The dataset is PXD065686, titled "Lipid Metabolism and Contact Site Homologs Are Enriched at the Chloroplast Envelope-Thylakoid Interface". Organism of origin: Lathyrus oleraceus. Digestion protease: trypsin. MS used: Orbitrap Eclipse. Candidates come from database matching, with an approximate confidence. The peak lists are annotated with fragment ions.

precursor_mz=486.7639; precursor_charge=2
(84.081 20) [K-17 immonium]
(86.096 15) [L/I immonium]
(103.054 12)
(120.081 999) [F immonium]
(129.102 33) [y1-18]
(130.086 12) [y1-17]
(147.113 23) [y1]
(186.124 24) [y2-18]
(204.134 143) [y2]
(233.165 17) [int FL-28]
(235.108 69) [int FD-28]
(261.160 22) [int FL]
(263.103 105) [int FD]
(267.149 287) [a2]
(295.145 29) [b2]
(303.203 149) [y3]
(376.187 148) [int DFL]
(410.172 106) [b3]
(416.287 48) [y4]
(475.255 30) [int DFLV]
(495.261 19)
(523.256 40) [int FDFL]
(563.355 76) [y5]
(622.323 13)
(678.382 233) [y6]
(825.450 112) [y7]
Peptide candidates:
- FFDFLVGK (prob. 99%)
PTMs: none; Elemental formula: C50H69N9O11; Theoretical neutral mass: 971.5117 Da; Matched intensity: 98%; Precursor neutral mass: 971.513 Da; Residues the ladder does not order: none